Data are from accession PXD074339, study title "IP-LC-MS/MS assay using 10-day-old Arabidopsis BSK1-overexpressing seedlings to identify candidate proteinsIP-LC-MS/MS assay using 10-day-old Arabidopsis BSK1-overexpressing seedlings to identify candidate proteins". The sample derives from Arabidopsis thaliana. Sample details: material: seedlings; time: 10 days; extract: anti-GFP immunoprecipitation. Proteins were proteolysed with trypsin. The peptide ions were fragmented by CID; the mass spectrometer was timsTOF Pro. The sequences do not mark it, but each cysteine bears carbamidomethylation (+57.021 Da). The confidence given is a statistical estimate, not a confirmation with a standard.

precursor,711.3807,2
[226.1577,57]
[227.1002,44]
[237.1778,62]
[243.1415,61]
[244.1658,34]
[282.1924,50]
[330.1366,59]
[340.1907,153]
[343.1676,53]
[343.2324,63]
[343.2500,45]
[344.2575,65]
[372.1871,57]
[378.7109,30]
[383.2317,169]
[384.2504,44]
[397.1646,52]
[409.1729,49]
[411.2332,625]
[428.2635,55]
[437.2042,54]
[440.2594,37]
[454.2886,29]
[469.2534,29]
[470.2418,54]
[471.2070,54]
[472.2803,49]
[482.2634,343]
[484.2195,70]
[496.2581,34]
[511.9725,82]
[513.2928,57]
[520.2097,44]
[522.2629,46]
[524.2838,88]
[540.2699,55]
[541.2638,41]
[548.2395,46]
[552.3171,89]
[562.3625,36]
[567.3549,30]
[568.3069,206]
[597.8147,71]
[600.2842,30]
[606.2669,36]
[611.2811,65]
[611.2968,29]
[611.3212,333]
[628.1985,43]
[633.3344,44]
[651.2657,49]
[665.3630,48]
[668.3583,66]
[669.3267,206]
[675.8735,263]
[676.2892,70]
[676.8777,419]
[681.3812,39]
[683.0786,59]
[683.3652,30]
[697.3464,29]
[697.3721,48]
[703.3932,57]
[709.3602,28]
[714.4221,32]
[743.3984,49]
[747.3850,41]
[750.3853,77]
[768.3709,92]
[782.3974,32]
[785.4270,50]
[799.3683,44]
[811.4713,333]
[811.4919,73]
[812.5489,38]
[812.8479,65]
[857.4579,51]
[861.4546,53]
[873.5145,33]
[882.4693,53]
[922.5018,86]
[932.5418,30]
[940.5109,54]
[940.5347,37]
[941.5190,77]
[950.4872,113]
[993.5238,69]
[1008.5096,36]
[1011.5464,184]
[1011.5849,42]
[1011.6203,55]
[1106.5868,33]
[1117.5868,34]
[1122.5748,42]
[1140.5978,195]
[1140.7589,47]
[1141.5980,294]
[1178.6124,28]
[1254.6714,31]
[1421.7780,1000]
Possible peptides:
- APIEAEPELEVPK, probability 0.99
PTMs: none; Calculated monoisotopic mass: 1420.7450 Da; Mass error: +1.3 ppm; Intensity explained: 36%; Cleavages seen: 9 of 12; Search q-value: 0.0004; Measured neutral mass: 1420.747 Da; Peptide ends: one end was not made by the enzyme
Peak labels: 226.1577 y2-18, 244.1658 y2, 340.1907 internal-PIE, 343.2324 y3, 383.2317 a4, 411.2332 b4, 472.2803 y4, 482.2634 b5, 540.2699 internal-PIEAE, 567.3549 y5-18, 568.3069 internal-PELEV, 611.2968 b6, 675.8735 y12^2, 697.3721 y6-17, 714.4221 y6, 811.4713 y7, 922.5018 y8-18, 940.5109 y8, 950.4872 b9, 993.5238 y9-18, 1011.5464 y9, 1122.5748 y10-18, 1140.5978 y10, 1178.6124 b11